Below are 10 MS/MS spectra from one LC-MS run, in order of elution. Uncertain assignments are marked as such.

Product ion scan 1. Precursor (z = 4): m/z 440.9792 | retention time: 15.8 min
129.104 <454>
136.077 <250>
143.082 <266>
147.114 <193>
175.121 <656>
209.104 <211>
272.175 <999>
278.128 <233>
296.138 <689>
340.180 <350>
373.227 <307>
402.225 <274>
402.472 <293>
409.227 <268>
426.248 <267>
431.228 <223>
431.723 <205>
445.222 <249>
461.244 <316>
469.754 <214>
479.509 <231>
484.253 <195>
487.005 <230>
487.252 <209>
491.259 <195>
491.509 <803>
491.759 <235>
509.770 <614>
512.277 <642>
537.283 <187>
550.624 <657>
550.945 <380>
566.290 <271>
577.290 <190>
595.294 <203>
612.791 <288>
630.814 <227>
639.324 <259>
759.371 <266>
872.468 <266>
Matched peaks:
y1	175.121
y2	272.175
b3-18	278.128
b3	296.138
y3	373.227
b4	409.227
b9^2	445.222
y4-17	484.253
b5	537.283
b11^2	566.290
y10^2	577.290
b12^2	630.814
y6	759.371
Sequence: SAHIQASGHLEEQTPR, secure, 99%
Calculated monoisotopic mass: 1759.8602 Da
Explained intensity: 35%
Neutral mass: 1759.888 Da

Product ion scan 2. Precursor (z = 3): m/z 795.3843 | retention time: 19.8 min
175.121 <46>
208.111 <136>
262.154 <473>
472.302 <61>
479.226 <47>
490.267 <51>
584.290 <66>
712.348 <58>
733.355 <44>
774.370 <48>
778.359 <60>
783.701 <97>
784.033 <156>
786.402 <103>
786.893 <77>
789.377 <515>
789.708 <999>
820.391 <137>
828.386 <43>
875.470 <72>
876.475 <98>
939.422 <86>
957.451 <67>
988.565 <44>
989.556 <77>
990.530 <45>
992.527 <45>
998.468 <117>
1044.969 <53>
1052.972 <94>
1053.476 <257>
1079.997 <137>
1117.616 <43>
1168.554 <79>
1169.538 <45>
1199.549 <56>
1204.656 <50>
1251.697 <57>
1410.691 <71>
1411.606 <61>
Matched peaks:
y1	175.121
b2-18	208.111
y2	262.154
y8^2	479.226
y4	490.267
b10-18^2	584.290
b6-17	712.348
y6	733.355
b13-17^2	774.370
precursor-18^3	789.377
precursor-17^3	789.708
y7	820.391
y14^2	828.386
y8-18	939.422
y8	957.451
y17^2	998.468
b18-18^2	1052.972
b18-17^2	1053.476
y18^2	1079.997
b10-17	1168.554
y10	1199.549
Sequence: QPYPSRPPFDNQHSQDLDSR, secure, 99%
Calculated monoisotopic mass: 2383.0941 Da
Explained intensity: 73%
Neutral mass: 2383.131 Da

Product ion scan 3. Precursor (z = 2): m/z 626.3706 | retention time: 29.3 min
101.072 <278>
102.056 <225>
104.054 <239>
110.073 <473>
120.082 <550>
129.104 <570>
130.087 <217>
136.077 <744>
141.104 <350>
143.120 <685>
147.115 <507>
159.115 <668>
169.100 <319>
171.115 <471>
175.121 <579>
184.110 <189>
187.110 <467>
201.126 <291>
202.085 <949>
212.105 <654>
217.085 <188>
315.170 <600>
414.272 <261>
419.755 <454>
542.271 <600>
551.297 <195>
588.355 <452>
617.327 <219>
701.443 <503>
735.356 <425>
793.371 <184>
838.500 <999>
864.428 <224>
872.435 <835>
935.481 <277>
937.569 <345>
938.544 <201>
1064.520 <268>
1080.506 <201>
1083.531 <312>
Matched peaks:
immonium H	110.073
y1-18	129.104
y1-17	130.087
y1	147.115
b2	201.126
b3	315.170
y7^2	419.755
b5	551.297
y6	701.443
y7	838.500
y8	937.569
Sequence: SINVHGDLLRK, secure, 99%
Calculated monoisotopic mass: 1250.7095 Da
Explained intensity: 30%
Neutral mass: 1250.727 Da

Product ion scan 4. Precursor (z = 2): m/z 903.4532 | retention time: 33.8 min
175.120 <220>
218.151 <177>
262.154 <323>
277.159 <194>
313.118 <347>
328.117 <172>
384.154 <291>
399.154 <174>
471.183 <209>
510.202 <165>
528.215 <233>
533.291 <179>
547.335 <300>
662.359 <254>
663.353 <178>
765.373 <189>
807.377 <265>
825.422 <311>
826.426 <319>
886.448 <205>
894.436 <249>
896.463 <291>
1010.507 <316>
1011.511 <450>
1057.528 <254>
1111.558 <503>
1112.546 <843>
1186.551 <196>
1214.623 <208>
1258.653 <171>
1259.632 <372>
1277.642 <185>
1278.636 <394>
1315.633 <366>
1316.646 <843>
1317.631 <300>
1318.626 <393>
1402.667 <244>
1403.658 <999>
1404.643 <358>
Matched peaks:
y2	218.151
b2	277.159
y13^2	765.373
y7	807.377
b7	886.448
precursor-18^2	894.436
y9	1057.528
y10	1186.551
y11	1315.633
Sequence: LYTLEEHLSNEMQAK, probable, 90%
Calculated monoisotopic mass: 1804.8665 Da
Explained intensity: 17%
Neutral mass: 1804.892 Da

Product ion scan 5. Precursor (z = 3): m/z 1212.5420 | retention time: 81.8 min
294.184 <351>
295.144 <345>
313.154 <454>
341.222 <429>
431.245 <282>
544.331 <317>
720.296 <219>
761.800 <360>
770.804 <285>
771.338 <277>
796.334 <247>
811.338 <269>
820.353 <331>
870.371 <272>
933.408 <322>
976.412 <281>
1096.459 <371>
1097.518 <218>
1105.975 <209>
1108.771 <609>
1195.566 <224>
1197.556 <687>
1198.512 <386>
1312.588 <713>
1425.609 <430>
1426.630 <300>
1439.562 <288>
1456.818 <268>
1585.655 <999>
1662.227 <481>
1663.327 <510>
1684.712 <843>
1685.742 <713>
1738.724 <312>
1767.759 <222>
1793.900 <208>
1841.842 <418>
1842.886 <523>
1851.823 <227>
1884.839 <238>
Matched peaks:
y2	294.184
b3-18	295.144
b3	313.154
y3	431.245
y4	544.331
y7	933.408
b17^2	976.412
b19^2	1105.975
y9	1197.556
y10	1312.588
y12	1585.655
y27^2	1662.227
y15	1884.839
Sequence: SPQPPVEEEDEHFDDTVVC(cam)LDTYNC(cam)DLHFK, probable, 90%
Calculated monoisotopic mass: 3634.5504 Da
Explained intensity: 37%
Neutral mass: 3634.604 Da

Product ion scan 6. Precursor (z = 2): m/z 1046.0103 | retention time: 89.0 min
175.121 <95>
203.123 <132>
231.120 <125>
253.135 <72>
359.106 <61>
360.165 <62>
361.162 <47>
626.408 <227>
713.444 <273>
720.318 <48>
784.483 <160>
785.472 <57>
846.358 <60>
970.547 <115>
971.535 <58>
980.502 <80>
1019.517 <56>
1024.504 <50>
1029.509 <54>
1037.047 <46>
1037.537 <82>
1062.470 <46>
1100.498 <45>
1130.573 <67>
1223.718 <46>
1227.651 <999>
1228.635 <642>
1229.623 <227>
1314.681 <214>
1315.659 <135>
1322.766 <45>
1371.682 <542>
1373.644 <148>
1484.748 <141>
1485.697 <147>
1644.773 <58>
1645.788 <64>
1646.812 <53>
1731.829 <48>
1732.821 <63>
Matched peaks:
y1	175.121
a2	203.123
b2	231.120
b3	360.165
internal SC(cam)L	361.162
y5	626.408
y6	713.444
b6	720.318
y7	784.483
b8-18	846.358
y8	970.547
y17^2	980.502
y9	1130.573
y10	1227.651
y11	1314.681
y12	1371.682
y13	1484.748
y14	1644.773
y14 M+1	1645.788
y15	1731.829
y15 M+1	1732.821
Sequence: MVESC(cam)LGSPC(cam)WASPQLLR, secure, 99%
Calculated monoisotopic mass: 2089.9747 Da
Explained intensity: 64%
Neutral mass: 2090.006 Da

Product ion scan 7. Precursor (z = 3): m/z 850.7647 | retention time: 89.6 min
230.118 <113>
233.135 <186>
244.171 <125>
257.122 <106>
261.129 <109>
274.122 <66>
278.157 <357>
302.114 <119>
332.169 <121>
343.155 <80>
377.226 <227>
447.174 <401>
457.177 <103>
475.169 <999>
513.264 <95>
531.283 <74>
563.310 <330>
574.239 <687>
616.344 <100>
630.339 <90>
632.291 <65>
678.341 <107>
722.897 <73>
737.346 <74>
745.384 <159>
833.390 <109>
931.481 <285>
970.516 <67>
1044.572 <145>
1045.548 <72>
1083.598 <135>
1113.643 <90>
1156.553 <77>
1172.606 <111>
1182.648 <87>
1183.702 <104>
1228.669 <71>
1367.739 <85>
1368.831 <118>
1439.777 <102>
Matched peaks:
y4	531.283
y6	745.384
y7	931.481
y9	1172.606
Sequence: EGNYLAVGTSSAEVQLWDVQQQK, uncertain, 60%; else none of these, uncertain, 40%
Neutral mass: 2549.272 Da

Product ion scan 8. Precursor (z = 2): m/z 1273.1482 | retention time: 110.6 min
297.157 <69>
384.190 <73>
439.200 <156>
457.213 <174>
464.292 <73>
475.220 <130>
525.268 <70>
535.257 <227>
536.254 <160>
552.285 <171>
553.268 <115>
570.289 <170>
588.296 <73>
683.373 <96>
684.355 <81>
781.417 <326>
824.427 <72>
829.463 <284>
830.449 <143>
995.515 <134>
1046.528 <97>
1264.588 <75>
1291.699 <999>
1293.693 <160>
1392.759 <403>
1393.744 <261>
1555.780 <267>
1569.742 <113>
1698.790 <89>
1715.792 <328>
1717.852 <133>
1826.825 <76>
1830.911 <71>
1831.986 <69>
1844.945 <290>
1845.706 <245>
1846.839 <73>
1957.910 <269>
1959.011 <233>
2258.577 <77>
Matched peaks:
internal PAQ	297.157
b5-18	457.213
y4	464.292
b5	475.220
b6-18	570.289
b6	588.296
b7-18	683.373
b7-17	684.355
y7	781.417
y12	1291.699
y13	1392.759
Sequence: SVSNSILEC(cam)YTPAQTISTEFAVK, probable, 90%
Calculated monoisotopic mass: 2544.2418 Da
Explained intensity: 36%
Neutral mass: 2544.282 Da

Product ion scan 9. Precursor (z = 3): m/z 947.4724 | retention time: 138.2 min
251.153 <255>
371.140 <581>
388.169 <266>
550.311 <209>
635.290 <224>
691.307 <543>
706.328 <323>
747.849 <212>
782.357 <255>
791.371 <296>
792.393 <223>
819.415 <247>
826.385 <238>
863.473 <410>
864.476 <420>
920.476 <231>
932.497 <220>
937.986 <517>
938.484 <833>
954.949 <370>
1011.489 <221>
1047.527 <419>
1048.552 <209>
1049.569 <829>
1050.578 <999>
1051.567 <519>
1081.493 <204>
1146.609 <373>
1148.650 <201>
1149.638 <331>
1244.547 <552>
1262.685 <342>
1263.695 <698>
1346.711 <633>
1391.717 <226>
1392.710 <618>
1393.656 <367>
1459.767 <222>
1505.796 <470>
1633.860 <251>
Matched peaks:
y6	635.290
b12^2	691.307
y7	706.328
b13^2	747.849
b14-18^2	782.357
b14^2	791.371
y8	819.415
y9	932.497
b17^2	954.949
b18^2	1011.489
y10	1047.527
b10	1081.493
y11	1146.609
b11	1244.547
y13	1346.711
Sequence: DGVEDHSPLMYHISLVDLLAAC(cam)AEGK, probable, 90%
Calculated monoisotopic mass: 2839.3521 Da
Explained intensity: 33%
Neutral mass: 2839.395 Da
Likely interfering peptide: QMQLENVSVALEFLDR, charge 2, m/z 946.50; its peaks: b3 388.169, y7 863.473, y9 1049.569, y10 1148.650, y11 1262.685

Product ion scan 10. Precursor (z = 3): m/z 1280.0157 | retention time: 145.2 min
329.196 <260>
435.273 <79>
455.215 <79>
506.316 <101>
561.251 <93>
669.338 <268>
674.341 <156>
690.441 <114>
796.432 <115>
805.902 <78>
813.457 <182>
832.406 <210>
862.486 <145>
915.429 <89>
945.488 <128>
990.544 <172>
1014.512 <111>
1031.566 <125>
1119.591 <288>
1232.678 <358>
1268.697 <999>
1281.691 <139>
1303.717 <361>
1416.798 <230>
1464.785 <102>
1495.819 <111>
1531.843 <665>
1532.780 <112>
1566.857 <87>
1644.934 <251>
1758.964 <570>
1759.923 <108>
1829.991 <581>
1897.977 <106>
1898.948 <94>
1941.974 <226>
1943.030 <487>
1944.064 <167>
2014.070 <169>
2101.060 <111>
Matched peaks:
y3	329.196
internal PELD	455.215
internal PFMAN	561.251
y6	669.338
internal PFMANI	674.341
b7	796.432
y7	832.406
y8	945.488
y11	1268.697
y13	1495.819
y14	1566.857
Sequence: (pyro)-QLESNKIPELDM(ox)TEVVAPFMANIPLLLYPQDGPR, outside chance, 35%; else (pyro)-QLESNKIPELDMTEVVAPFM(ox)ANIPLLLYPQDGPR, outside chance, 25%; else none of these, uncertain, 40%
Localization is not certain.
Neutral mass: 3837.025 Da

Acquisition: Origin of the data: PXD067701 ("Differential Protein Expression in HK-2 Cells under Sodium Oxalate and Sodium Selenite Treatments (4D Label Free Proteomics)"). Biological source: Homo sapiens. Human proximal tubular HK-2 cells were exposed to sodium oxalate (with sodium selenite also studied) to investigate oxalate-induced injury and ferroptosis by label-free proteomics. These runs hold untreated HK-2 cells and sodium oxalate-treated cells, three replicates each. Recorded for this sample: strain: HK-2; material: cells. The digestion used trypsin. MS instrument: Q Exactive | fragmentation: HCD.